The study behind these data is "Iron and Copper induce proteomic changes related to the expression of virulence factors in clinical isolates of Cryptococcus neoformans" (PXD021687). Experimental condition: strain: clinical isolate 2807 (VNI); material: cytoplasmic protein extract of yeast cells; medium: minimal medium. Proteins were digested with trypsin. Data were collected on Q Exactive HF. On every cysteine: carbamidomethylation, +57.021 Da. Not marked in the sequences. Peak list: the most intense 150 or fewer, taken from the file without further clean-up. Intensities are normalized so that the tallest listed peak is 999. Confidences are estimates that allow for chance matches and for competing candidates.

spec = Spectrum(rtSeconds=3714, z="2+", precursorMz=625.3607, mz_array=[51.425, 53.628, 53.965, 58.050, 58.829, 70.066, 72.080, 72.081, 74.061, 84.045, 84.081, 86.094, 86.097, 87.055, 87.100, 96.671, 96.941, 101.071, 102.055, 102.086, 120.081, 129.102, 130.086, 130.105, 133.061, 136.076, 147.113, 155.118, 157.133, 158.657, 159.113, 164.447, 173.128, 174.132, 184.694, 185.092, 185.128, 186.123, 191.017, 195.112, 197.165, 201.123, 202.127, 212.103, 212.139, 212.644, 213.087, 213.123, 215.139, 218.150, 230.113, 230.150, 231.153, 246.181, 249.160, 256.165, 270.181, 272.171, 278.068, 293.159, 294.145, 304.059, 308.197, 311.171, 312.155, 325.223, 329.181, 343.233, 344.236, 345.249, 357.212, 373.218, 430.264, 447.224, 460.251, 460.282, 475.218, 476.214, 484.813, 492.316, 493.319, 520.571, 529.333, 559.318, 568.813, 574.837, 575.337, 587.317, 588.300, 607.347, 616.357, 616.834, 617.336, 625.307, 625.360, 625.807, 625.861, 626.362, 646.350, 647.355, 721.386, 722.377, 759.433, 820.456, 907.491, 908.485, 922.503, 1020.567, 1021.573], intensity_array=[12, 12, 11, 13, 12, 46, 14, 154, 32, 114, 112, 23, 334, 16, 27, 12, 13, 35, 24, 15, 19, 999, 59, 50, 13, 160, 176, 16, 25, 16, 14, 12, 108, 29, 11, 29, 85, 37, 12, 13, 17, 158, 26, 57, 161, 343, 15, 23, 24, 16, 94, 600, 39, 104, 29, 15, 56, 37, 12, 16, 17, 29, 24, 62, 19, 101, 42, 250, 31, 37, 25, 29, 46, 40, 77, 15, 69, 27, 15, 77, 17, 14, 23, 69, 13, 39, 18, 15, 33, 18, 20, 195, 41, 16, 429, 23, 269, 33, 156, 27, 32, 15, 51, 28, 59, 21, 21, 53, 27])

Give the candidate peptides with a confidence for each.
TKLSVNDFVVK
ID confidence: very strong
Also possible: n/a

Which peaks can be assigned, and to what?
y1-H2O = 129.102, b2 = 230.150, parent++ = 625.360, imm(L/I) = 86.097, parent++ isotope = 625.861, b3 = 343.233, y1 = 147.113, b2-H2O = 212.139, imm(V) = 72.081, imm(K-NH3) = 84.081, y2 = 246.181, b3-H2O = 325.223, y4 = 492.316, y1-NH3 = 130.086, y8 = 907.491, y9 = 1020.567, y1-H2O isotope = 130.105, b4 = 430.264, y10++ = 574.837, b2 isotope = 231.153, y3 = 345.249, parent++ 2nd isotope = 626.362, y6 = 721.386, a1 = 74.061, b3 isotope = 344.236, y7 = 820.456, internal-VNDF = 476.214, imm(L/I) isotope = 87.100, b2-NH3 = 213.123, b5 = 529.333, parent-H2O++ = 616.357, imm(F) = 120.081, y10++ isotope = 575.337, y5 = 607.347, y4 isotope = 493.319, imm(N) = 87.055, b5-H2O++ = 256.165
Probable co-eluting peptide: QTVYLSVSTPR (2+), giving b2 = 230.113, y2 = 272.171, b3 = 329.181, y3 = 373.218, y4 = 460.251, y5 = 559.318, y6 = 646.350, y7 = 759.433, y8 = 922.503, y9 = 1021.573